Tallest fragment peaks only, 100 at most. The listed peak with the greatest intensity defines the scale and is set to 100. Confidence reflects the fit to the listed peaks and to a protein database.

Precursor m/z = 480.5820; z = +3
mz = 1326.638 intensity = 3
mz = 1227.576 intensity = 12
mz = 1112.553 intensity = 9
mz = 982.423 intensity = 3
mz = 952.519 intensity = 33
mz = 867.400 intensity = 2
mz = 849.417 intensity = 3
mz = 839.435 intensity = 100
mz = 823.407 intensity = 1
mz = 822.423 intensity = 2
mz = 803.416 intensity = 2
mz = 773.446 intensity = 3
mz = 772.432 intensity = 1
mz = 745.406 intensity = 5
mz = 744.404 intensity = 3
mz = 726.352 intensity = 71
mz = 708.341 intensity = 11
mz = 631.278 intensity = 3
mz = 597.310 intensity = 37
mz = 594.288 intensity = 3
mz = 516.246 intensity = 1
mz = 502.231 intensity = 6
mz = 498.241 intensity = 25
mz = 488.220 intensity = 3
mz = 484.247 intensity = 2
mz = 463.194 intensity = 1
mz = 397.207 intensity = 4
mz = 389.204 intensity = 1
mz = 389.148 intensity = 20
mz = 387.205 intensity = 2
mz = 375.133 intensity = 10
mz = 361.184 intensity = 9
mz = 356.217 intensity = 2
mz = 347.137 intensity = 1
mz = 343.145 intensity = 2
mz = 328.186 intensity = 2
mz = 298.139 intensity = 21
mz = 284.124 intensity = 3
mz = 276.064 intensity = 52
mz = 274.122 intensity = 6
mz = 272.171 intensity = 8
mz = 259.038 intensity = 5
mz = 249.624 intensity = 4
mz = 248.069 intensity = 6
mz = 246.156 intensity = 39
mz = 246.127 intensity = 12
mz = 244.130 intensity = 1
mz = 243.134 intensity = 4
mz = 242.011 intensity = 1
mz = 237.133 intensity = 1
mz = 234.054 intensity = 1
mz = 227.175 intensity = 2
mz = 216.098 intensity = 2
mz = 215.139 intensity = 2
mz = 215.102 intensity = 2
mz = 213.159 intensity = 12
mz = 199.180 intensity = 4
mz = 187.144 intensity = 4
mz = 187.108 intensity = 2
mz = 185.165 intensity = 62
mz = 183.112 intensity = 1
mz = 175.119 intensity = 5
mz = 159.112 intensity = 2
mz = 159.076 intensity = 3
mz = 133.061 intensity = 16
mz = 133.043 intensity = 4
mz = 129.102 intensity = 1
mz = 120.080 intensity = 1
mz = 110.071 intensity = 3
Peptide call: LVDC[+57.0215]IIEVHDAR
Est. probability: 99%
Alternatives: nothing close
Mods: carbamidomethylation on C4 | Molecular formula: C61H102N18O20S | Calculated monoisotopic mass: 1438.7238 Da | Precursor error: +0.2 ppm | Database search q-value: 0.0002
Assigned peaks: 175.119 (y(1)); 246.156 (y(2)); 361.184 (y(3)); 498.241 (y(4)); 249.624 (y(4)++); 597.310 (y(5)); 726.352 (y(6)); 839.435 (y(7)); 952.519 (y(8)); 1112.553 (y(9)); 1227.576 (y(10)); 1326.638 (y(11)); 213.159 (b(2)); 328.186 (b(3)); 488.220 (b(4)); 708.341 (y(6)-H2O); 185.165 (a(2)); 187.108 (int VD-CO); 199.180 (int II-CO); 215.102 (int VD); 215.139 (int IE-CO); 227.175 (int II); 237.133 (int VH); 243.134 (int IE); 246.127 (int C[+57.0215]I-CO); 248.069 (int DC[+57.0215]-CO); 274.122 (int C[+57.0215]I); 276.064 (int DC[+57.0215]); 356.217 (int IIE); 375.133 (int VDC[+57.0215]); 387.205 (int C[+57.0215]II); 389.148 (int DC[+57.0215]I); 502.231 (int DC[+57.0215]II); 516.246 (int C[+57.0215]IIE); 110.071 (imm. H); 133.043 (imm. C(cam))

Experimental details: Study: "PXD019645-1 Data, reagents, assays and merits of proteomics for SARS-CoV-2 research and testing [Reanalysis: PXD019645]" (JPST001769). Enzymatic digestion was performed using trypsin. The instrument used was Orbitrap Fusion Lumos.